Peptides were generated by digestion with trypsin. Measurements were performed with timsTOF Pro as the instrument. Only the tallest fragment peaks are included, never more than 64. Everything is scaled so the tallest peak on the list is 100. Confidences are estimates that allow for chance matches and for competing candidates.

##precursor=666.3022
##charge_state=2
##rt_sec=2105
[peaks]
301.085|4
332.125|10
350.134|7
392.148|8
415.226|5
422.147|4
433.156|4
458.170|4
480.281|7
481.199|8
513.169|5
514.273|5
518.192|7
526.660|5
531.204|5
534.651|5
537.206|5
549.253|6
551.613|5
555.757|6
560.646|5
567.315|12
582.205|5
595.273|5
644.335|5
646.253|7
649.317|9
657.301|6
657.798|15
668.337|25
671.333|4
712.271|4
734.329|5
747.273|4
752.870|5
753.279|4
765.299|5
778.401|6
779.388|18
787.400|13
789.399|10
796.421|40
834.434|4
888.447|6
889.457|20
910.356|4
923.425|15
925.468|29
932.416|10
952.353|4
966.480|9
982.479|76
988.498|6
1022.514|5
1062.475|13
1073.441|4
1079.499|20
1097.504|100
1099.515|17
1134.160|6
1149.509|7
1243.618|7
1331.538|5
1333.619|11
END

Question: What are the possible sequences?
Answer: SFDGEQTSYGLK [very high, 99%]

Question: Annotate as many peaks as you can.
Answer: 480.281 -> y4; 567.315 -> y5; 796.421 -> y7; 925.468 -> y8; 982.479 -> y9; 1097.504 -> y10; 549.253 -> y10++; 350.134 -> b3; 765.299 -> b7; 778.401 -> y7-H2O; 779.388 -> y7-NH3; 1079.499 -> y10-H2O; 332.125 -> b3-H2O; 518.192 -> b5-H2O; 646.253 -> b6-H2O; 657.301 -> parent-H2O++; 657.798 -> parent-NH3++

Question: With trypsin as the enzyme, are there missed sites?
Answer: No missed sites.